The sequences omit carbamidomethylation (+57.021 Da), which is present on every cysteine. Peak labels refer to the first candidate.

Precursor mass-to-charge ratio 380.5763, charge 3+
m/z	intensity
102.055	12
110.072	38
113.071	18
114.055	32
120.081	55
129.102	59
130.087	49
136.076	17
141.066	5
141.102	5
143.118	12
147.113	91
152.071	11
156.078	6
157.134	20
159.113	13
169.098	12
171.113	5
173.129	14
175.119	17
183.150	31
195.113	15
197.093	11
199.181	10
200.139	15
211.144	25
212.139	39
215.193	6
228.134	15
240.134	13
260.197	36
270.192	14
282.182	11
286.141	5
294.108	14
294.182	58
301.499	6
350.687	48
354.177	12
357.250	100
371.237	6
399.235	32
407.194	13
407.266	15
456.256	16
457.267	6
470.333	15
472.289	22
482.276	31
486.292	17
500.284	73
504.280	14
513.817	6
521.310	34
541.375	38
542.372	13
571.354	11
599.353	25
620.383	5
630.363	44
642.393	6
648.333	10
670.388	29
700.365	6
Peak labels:
147.11  y1+ +K
260.20  y2+ +L
357.25  y3+ +P
470.33  y4+ +L
541.38  y5+ +A
270.19  b2+ +RL
399.24  b3+ +E
500.28  b4+ +T
599.35  b5+ +V
670.39  b6+ +A
129.10  y1-H2O+
130.09  y1-NH3+
482.28  b4-H2O+
371.24  a3+
472.29  a4+
571.35  a5+
642.39  a6+
282.18  internal ALP
102.06  Imm-E
Leading candidate: RLETVALPLK (0.99)
Mods: none
Calculated monoisotopic mass: 1138.7074 Da
Matched intensity: 45%
Bonds covered: 8 of 9
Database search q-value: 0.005
Protein: Microtubule actin crosslinking factor 1 (MACF1, A0A8V0Z4R2)
Position in protein: 4654-4663
Protein's organism: Gallus gallus
Neutral mass: 1138.707 Da

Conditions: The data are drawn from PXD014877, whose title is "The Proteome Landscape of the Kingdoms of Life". The sample: organism: Gallus gallus; fraction: high-pH fraction 7. Proteins were cut into peptides with trypsin. Instrument: Q Exactive; fragmentation: HCD.